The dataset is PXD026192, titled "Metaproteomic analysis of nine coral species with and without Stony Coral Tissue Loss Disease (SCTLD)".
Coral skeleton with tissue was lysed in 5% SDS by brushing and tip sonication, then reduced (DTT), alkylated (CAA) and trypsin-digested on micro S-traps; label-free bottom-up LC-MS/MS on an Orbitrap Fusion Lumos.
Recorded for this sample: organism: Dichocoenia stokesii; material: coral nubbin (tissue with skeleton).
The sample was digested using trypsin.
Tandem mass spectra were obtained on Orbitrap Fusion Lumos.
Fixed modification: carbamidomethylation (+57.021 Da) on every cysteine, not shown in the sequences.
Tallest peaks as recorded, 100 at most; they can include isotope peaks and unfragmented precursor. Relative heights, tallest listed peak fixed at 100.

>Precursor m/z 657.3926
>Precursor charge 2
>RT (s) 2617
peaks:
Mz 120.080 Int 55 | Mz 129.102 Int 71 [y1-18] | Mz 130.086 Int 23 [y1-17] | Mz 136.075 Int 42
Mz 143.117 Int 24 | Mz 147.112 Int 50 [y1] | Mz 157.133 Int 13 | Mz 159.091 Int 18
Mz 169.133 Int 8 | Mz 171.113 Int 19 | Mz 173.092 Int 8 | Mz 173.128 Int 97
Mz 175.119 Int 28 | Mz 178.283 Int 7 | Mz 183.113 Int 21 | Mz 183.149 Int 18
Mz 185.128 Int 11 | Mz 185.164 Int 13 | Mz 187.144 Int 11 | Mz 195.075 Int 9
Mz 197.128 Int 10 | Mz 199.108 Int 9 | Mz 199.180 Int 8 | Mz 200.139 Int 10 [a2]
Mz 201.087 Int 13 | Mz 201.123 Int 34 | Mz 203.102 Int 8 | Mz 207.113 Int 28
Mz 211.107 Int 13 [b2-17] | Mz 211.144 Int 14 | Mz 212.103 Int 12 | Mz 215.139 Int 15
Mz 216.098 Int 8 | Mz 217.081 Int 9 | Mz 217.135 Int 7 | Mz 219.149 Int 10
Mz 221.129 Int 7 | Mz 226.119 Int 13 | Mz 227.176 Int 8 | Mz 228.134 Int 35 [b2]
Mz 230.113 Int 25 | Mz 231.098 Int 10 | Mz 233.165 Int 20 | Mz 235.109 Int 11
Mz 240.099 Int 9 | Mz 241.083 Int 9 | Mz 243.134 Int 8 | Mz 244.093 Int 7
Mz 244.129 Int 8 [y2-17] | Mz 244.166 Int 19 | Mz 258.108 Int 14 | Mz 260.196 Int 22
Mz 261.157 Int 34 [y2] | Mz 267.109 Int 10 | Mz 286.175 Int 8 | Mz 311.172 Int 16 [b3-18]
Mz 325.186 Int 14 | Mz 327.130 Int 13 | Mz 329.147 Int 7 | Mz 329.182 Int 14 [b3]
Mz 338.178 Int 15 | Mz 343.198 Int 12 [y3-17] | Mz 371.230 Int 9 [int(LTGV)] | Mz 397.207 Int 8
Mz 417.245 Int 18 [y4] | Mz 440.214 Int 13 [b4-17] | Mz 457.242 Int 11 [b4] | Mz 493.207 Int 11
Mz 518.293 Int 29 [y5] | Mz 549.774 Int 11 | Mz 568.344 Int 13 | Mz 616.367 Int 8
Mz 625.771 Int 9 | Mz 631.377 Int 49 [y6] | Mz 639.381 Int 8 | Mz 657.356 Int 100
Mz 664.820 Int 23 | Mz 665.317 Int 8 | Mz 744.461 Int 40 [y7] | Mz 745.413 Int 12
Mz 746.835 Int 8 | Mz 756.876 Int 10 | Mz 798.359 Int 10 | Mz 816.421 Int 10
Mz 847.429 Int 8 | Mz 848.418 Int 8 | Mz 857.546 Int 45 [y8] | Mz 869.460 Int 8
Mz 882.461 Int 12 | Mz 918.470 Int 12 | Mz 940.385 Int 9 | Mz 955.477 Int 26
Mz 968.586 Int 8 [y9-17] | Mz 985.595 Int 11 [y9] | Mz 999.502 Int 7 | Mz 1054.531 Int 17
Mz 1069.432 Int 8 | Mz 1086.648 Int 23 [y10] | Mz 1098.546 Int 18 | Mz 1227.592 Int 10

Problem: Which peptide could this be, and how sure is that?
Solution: LNTQLILTGVNK
Reliability: 99%
Competing matches: -